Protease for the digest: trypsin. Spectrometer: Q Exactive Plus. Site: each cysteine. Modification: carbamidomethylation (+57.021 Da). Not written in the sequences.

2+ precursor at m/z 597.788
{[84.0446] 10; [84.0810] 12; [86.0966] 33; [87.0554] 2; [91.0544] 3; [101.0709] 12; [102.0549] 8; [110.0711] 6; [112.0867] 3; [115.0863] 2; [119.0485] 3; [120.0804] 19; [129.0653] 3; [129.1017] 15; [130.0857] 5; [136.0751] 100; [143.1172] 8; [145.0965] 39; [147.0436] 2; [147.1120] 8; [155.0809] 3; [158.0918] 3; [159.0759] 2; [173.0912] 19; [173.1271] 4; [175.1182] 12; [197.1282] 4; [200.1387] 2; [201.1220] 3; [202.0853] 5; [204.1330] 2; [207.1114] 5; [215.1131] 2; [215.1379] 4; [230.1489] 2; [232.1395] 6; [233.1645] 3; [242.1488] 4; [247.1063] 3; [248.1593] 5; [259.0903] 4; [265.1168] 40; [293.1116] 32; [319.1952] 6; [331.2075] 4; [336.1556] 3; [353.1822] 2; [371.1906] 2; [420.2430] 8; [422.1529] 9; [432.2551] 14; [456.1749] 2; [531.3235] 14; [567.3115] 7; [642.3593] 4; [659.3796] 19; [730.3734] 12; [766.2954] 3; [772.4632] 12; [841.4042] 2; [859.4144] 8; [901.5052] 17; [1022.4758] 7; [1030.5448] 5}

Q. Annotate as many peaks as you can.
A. 84.0446 (E-H2O immonium) | 84.0810 (K-NH3 immonium) | 102.0549 (E immonium) | 120.0804 (F immonium) | 129.1017 (y1-H2O) | 130.0857 (y1-NH3) | 136.0751 (Y immonium) | 145.0965 (a2) | 147.1120 (y1) | 155.0809 (b2-H2O) | 173.0912 (b2) | 230.1489 (y2-H2O) | 248.1593 (y2) | 319.1952 (y3) | 336.1556 (b3) | 420.2430 (y4) | 456.1749 (internal YEY) | 567.3115 (y5) | 730.3734 (y6) | 841.4042 (y7-H2O) | 859.4144 (y7) | 1022.4758 (y8)

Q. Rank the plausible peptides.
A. TAYEYFTATK
Reliability: 0.99
Looks chimeric with: YEELQVTVGR, charge 2, m/z 597.31; its peaks: 175.1182 (y1) | 232.1395 (y2) | 293.1116 (b2) | 331.2075 (y3) | 422.1529 (b3) | 432.2551 (y4) | 531.3235 (y5) | 659.3796 (y6) | 772.4632 (y7) | 901.5052 (y8) | 1030.5448 (y9)